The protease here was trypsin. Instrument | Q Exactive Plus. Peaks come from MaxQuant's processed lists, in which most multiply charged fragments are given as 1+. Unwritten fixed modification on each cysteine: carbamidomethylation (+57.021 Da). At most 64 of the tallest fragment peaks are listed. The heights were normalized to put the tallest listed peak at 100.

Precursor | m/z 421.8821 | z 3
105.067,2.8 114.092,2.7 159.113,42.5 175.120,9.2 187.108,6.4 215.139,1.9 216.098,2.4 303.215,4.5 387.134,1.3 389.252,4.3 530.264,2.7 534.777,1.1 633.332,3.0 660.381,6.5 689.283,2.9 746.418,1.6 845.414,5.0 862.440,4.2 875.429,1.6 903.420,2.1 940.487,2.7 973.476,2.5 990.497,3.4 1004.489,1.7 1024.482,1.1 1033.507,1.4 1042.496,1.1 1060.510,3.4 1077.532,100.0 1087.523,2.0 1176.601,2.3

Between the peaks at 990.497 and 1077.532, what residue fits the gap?
Delta = 87.035; match: serine (S) (residue mass 87.032).

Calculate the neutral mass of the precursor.
Neutral mass = 3 × (m/z − 1.00728) = 1262.624 Da.

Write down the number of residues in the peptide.
11 residues.

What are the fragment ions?
y1 +R (175.120), y3 +TL (389.252), y5 +RD (660.381), y7 +SD (862.440), y8 +Q (990.497), y9 +S (1077.532), y10 +V (1176.601), b2 +SV (187.108), y7-NH3 (845.414), y8-NH3 (973.476), y9-NH3 (1060.510), y9-H2O++ (530.264), a2 (159.113), int(TL) (215.139), int(SQ) (216.098)

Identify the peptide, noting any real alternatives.
1) SVSQSDRDTLR	0.99